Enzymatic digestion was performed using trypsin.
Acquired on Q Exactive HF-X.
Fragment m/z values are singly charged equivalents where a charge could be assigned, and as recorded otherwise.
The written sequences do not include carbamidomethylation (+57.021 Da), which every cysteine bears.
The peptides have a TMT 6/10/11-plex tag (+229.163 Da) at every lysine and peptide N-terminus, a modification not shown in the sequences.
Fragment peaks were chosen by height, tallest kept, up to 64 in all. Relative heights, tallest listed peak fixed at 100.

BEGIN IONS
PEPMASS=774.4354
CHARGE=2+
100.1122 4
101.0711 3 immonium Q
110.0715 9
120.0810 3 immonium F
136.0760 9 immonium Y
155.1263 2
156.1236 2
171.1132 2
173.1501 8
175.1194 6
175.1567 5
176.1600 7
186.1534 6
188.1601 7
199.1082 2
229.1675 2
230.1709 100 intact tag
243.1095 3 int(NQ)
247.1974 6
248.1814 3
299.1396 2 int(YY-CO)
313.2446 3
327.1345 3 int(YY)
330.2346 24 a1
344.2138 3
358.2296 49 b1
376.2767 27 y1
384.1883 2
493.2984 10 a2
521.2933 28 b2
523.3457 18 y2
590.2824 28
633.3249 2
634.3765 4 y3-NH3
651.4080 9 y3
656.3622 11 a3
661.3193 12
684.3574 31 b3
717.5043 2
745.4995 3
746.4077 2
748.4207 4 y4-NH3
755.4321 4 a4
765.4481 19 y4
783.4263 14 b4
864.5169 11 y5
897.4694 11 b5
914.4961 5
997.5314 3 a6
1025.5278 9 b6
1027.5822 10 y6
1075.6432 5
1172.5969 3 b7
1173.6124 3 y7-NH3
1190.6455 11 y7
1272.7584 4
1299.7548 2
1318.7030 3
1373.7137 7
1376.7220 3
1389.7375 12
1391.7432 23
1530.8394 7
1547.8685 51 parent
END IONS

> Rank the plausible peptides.
QYYVNQFK
Probability correct: 99%

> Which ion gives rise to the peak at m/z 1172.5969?
mz=1172.5969; ion=b7; description=the first 7 residues (QYYVNQF), charge 1+

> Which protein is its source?
RalBP1-associated Eps domain-containing protein 1 (REPS1, Q96D71), residues 287 to 294.